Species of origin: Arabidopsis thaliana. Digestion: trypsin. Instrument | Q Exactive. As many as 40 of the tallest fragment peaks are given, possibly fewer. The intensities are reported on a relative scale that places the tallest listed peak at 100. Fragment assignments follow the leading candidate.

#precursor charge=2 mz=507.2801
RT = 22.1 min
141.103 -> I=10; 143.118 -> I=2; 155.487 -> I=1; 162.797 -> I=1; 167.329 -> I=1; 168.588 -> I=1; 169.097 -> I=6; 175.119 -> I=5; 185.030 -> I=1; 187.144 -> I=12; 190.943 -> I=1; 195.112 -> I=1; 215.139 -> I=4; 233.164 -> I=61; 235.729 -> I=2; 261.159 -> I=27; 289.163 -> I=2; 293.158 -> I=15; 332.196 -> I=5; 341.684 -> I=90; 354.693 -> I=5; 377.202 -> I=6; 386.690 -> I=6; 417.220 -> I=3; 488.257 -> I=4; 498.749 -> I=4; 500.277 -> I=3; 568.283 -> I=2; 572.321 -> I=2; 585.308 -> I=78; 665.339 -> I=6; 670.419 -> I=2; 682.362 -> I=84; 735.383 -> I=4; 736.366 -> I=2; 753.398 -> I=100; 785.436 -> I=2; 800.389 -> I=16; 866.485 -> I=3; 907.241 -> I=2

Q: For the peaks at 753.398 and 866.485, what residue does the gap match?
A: Delta = 113.087; match: leucine or isoleucine (L/I) (residue mass 113.084).

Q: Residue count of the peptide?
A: A total of 9 residues.

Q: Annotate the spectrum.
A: 141.10 = int(AP-CO), 169.10 = int(AP), 175.12 = y1+, 195.11 = int(PP), 233.16 = a2+, 261.16 = b2+, 289.16 = y2+, 293.16 = y5++, 332.20 = b3+, 341.68 = y6++, 377.20 = y7++, 417.22 = y3+, 488.26 = y4+, 568.28 = y5-NH3+, 585.31 = y5+, 665.34 = y6-NH3+, 682.36 = y6+, 736.37 = y7-NH3+, 753.40 = y7+, 866.49 = y8+

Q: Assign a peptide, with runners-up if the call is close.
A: FIAPPAQNR (firm)